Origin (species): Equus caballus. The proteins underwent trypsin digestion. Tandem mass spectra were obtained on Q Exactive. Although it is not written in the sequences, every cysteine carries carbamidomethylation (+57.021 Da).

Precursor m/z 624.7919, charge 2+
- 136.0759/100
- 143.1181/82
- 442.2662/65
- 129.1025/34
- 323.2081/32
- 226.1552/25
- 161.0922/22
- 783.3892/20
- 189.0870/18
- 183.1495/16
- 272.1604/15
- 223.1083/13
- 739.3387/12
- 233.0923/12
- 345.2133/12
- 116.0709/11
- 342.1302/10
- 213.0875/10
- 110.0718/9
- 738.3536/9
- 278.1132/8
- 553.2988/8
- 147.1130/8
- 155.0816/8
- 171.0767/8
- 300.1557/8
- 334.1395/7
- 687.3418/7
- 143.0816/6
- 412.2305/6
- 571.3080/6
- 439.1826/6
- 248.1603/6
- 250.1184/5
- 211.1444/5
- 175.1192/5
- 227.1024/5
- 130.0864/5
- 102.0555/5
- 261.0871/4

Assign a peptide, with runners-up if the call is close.
TSYNPDEPPKT (almost certain)

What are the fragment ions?
102.0555	y1-18
136.0759	immonium Y
161.0922	a2
171.0767	b2-18
189.0870	b2
213.0875	int PD
226.1552	int PK
227.1024	int EP
248.1603	y2
250.1184	int YN-28
278.1132	int YN
323.2081	int PPK
334.1395	b3-18
342.1302	int PDE
345.2133	y3
439.1826	int PDEP
442.2662	y4
553.2988	y5-18
571.3080	y5
783.3892	y7

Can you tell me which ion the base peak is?
The peak at m/z 136.0759 comes from immonium Y, that is, the immonium ion of tyrosine.

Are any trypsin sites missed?
1 found, after K10.

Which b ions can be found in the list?
b2.

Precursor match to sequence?
That is an error of +1.8 ppm, since the calculated m/z is 624.7908.